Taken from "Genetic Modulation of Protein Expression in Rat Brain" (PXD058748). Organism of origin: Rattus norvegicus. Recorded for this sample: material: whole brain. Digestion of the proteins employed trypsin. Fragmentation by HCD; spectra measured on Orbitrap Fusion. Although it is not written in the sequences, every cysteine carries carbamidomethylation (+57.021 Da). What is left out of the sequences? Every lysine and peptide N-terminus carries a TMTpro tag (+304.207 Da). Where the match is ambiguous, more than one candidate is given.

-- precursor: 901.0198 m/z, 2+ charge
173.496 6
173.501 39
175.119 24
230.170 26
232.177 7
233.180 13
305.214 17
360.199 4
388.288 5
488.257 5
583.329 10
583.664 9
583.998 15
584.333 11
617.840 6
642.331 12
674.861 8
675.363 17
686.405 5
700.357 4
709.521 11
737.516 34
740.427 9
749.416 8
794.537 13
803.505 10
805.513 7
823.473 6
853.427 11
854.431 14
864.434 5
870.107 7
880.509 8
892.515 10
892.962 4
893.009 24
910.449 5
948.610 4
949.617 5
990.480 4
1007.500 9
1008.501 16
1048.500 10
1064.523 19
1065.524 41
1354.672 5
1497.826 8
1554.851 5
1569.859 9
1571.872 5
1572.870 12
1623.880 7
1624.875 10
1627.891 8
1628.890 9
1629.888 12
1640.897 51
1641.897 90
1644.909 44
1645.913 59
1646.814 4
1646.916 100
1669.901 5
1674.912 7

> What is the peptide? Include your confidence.
KGPGPGGPGGAGGAR, very strong

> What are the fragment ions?
b1+ = 737.516 | y1+ = 175.119 | y14+ = 1064.523 | cleaved tag = 305.214 | b2+ = 794.537 | y8+ = 642.331 | y11+ = 853.427 | a1+ = 709.521 | y13+ = 1007.500 | y6+ = 488.257 | y12+ = 910.449 | b4+ M+1 = 949.617 | y13-NH3+ = 990.480 | y4+ = 360.199 | b4+ = 948.610

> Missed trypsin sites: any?
1 in total, after K1.

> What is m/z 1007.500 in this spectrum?
m/z 1007.500 is identified as y13+, representing the last 13 residues (PGPGGPGGAGGAR), charge 1+.

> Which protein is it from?
Neurogranin (Nrgn, Q04940), residues 54 to 68.